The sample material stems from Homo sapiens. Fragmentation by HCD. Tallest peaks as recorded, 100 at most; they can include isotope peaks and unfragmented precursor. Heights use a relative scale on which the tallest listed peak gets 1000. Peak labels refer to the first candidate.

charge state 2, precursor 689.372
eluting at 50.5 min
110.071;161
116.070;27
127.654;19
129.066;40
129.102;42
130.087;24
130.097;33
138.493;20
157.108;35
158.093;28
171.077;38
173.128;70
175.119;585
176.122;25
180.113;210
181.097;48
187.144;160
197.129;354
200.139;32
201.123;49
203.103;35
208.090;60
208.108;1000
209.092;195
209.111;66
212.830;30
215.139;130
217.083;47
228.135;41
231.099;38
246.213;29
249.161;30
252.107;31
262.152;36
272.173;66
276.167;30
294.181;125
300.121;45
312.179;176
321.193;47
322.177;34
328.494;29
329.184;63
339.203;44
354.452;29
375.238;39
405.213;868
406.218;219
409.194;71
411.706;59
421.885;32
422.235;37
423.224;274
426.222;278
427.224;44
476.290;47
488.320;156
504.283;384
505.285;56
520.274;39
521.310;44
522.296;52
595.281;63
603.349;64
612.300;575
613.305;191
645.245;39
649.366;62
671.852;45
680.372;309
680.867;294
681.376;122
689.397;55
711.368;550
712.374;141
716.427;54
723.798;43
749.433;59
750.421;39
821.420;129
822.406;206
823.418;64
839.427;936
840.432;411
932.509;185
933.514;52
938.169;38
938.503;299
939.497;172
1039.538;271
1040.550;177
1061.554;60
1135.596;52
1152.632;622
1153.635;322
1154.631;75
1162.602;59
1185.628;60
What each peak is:
175.119	y1
312.179	y2
426.222	y3
612.300	y4
711.368	y5
839.427	y6
938.503	y7
1039.538	y8
520.274	y8++
1152.632	y9
339.203	b3
157.108	y1-H2O
158.093	y1-NH3
409.194	y3-NH3
595.281	y4-NH3
822.406	y6-NH3
411.706	y6-NH3++
1135.596	y9-NH3
208.108	b2-H2O
209.092	b2-NH3
321.193	b3-H2O
322.177	b3-NH3
422.235	b4-H2O
423.224	b4-NH3
521.310	b5-H2O
522.296	b5-NH3
649.366	b6-H2O
749.433	b7-NH3
1185.628	b10-H2O
680.372	p-H2O++
173.128	int TV-CO
187.144	int IT-CO
197.129	int IT-H2O
200.139	int VQ-CO
201.123	int TV
215.139	int IT
228.135	int VQ
252.107	int NH
329.184	int TVQ
110.071	immonium H
176.122	y1 isotope
209.111	b2-H2O isotope
427.224	y3 isotope
613.305	y4 isotope
680.867	p-H2O++ isotope
712.374	y5 isotope
840.432	y6 isotope
1040.550	y8 isotope
1153.635	y9 isotope
1154.631	y9 2nd isotope
Interpretation: QPITVQVWNHR (prob. 0.99)
Chemical formula: C62H96N20O16; Matched intensity: 70%; Bonds covered: 9 of 10; Species: Homo sapiens; Measured neutral mass: 1376.729 Da; Order taken from the database: Q1-P2